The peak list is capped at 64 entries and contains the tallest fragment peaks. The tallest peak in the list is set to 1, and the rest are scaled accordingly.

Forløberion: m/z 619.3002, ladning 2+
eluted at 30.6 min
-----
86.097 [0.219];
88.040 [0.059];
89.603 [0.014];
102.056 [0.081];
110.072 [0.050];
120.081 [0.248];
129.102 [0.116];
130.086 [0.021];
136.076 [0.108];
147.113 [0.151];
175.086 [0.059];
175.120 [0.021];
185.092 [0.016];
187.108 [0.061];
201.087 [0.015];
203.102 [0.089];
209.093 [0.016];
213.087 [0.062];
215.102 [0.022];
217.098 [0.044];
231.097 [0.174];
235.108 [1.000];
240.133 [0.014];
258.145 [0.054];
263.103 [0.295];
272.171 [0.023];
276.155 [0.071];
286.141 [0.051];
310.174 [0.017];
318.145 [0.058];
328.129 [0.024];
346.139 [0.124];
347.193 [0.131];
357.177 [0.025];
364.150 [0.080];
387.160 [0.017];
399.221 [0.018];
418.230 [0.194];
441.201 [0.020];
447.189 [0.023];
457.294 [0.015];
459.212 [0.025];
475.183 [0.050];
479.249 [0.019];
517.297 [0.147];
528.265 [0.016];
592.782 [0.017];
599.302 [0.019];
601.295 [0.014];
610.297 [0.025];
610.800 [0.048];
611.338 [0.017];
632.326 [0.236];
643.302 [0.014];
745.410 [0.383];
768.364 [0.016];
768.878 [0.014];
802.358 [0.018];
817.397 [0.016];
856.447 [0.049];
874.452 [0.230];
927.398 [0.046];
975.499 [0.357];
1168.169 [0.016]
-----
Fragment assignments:
* 86.097 = imm L/I
* 88.040 = a1
* 102.056 = imm E
* 120.081 = imm F
* 129.102 = y1-18
* 130.086 = y1-17
* 147.113 = y1
* 187.108 = int(DV-28)
* 201.087 = int(AE)
* 203.102 = int(TE-28)
* 213.087 = int(TE-18)
* 215.102 = int(DV)
* 231.097 = int(TE)
* 235.108 = a2
* 258.145 = y2-18
* 263.103 = b2
* 276.155 = y2
* 286.141 = int(DVA)
* 346.139 = b3-18
* 347.193 = y3
* 357.177 = int(DVAA)
* 364.150 = b3
* 399.221 = int(LDVA)
* 418.230 = y4
* 459.212 = int(TELD)
* 475.183 = b4-18
* 479.249 = y9-18^2
* 517.297 = y5
* 610.297 = prec-18^2
* 632.326 = y6
* 745.410 = y7
* 802.358 = b7-18
* 856.447 = y8-18
* 874.452 = y8
* 975.499 = y9
Best hit: DFTELDVAAEK 0.99
Modifications: none
Chemical formula: C54H84N12O21
Precursor error: -1.3 ppm
Share of listed intensity explained: 86%
Cleavages seen: 9 of 10
Source protein: Angiotensinogen (AGT, P01019)
Location: 231-241
Organism: Homo sapiens
Residues whose order the peaks leave open: D1-F2

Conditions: The sample analysed here came from Homo sapiens. Conditions of this sample: run type: fraction series; strain: Hep3B; material: cells; health: hepatocellular carcinoma; method: Q Exactive, data-dependent LC-MS/MS; fraction: fraction 18. Fragmentation type: HCD.